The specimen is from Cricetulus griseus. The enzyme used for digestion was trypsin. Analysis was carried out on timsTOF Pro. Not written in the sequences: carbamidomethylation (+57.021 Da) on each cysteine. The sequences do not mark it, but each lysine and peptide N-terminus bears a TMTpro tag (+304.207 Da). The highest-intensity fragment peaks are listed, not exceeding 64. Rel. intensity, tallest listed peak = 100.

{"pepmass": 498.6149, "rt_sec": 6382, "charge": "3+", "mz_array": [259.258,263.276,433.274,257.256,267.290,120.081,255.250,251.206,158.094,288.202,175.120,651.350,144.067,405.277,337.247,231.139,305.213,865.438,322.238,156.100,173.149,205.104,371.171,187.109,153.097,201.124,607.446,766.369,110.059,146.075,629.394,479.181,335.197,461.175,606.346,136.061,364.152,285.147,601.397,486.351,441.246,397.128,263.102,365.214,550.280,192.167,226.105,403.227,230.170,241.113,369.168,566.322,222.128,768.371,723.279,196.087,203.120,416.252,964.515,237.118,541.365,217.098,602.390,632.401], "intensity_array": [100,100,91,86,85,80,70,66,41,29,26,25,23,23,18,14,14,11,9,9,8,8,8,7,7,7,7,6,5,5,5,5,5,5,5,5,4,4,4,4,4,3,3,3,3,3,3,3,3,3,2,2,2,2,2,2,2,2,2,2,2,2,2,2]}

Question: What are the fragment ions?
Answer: 175.120: y1; 288.202: y2; 403.227: y3; 651.350: y5; 766.369: y6; 865.438: y7; 964.515: y8; 433.274: b1; 629.394: b3; 158.094: y1-NH3; 405.277: a1; 601.397: a3; 364.152: int(DTF); 120.081: imm F; 305.213: tag ion

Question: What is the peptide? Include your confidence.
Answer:
* QPVVDTFDIR, confident, 99%

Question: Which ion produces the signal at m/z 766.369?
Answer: m/z 766.369 is y6: the last 6 residues (DTFDIR), charge 1+.